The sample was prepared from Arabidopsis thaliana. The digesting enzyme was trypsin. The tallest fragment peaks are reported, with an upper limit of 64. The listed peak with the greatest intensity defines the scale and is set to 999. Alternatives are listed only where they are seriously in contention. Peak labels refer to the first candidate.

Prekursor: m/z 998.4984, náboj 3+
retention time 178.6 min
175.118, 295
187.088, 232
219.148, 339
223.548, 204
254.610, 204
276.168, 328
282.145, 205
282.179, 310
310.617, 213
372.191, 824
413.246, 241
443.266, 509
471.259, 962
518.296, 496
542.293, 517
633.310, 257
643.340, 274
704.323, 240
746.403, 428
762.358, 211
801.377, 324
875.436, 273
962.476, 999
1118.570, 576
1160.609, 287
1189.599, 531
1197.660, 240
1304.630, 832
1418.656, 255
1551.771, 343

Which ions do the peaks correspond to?
175.118 -> y1 +R, 276.168 -> y2 +T, 518.296 -> y4 +IE, 633.310 -> y5 +D, 746.403 -> y6 +I, 875.436 -> y7 +E, 962.476 -> y8 +S, 1118.570 -> y10 +GV, 1189.599 -> y11 +A, 1304.630 -> y12 +D, 372.191 -> b3 +[-17.0265]-QLF, 471.259 -> b4 +V, 542.293 -> b5 +A, 643.340 -> b6 +T, 443.266 -> a4

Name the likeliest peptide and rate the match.
[-17.0265]-QLFVATPTTIEC[+57.0215]VFVDAGVSEIDIETR - secure, 99%

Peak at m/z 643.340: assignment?
At m/z 643.340 the ion is b6, which denotes the first 6 residues (QLFVAT), charge 1+.

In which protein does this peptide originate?
Transducin/WD40 repeat-like superfamily protein (TWD40-2, F4KIH8), residues 734 to 760 (not unique: other genes encoding it, 6).